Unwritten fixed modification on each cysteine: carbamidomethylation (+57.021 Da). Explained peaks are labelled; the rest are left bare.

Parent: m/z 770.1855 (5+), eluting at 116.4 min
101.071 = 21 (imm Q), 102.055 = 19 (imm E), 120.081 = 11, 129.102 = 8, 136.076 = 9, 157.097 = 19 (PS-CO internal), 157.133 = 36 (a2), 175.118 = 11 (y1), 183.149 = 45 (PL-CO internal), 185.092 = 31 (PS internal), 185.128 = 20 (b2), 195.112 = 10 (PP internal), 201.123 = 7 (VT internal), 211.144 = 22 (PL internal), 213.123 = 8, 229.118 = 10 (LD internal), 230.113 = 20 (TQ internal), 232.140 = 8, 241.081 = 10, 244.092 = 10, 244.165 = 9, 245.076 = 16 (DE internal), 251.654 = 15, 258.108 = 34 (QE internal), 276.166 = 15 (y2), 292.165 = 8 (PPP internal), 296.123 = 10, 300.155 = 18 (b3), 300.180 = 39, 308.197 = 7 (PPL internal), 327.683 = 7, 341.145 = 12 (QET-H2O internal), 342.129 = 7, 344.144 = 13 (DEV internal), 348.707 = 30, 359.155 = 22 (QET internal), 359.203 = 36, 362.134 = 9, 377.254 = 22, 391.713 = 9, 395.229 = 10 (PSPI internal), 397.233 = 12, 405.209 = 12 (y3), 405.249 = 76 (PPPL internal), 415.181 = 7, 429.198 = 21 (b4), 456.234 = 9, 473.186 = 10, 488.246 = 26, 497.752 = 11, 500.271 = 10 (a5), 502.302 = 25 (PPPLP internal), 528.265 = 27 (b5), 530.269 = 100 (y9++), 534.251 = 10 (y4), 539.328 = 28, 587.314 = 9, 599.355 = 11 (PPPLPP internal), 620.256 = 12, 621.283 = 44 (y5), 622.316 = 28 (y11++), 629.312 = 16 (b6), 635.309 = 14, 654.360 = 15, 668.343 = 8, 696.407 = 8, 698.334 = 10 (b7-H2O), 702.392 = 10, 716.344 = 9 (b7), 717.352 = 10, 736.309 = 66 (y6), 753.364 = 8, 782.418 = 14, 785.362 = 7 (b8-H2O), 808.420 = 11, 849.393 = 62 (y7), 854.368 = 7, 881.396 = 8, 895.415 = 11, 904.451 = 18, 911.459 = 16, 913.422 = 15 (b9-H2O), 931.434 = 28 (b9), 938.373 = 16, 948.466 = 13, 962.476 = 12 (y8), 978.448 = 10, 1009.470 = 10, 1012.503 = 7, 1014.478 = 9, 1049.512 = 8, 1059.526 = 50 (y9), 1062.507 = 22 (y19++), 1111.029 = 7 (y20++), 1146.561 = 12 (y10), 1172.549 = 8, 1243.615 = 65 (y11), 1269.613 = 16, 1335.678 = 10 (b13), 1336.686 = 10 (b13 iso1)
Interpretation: ALDEVTSSQPPPLPPPPPPAQETQEPSPILDSEETR (confident)
Intensity explained: 65%
Bond coverage: 21 of 35
Species: Homo sapiens
Neutral mass: 3845.891 Da
Stretches of unproven order: A1-L2, S8-Q9, P10-L13, P18-E25

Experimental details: This one is from Homo sapiens. Conditions of this sample: method: strong cation exchange fractionation; extract: strong cation exchange peptide fraction; fraction: SCX fraction 2. The digestion used trypsin. Precursors were fragmented using HCD.